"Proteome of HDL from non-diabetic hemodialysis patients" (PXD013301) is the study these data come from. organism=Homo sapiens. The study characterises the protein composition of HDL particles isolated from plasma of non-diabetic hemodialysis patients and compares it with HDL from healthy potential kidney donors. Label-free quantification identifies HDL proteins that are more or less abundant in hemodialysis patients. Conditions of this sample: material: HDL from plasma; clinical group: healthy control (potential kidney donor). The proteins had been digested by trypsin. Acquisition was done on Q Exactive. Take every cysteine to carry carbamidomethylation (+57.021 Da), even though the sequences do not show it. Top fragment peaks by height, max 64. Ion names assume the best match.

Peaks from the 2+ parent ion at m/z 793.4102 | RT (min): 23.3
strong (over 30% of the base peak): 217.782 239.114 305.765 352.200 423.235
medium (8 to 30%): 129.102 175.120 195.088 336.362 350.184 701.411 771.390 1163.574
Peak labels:
y1: 175.120
y5: 701.411
y9: 1163.574
b2: 239.114
b3: 352.200
b4: 423.235
Interpretation: THLAPYSDELRQR - 0.90
Elemental formula: C68H108N22O22 | Monoisotopic mass: 1584.8009 Da | Mass error: +3.1 ppm | Intensity explained: 57% | Bonds covered: 5 of 12 | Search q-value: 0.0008 | From protein: Apolipoprotein A-I (APOA1, P02647) | Location: 185-197 | Taxon: Homo sapiens | Observed mass: 1584.806 Da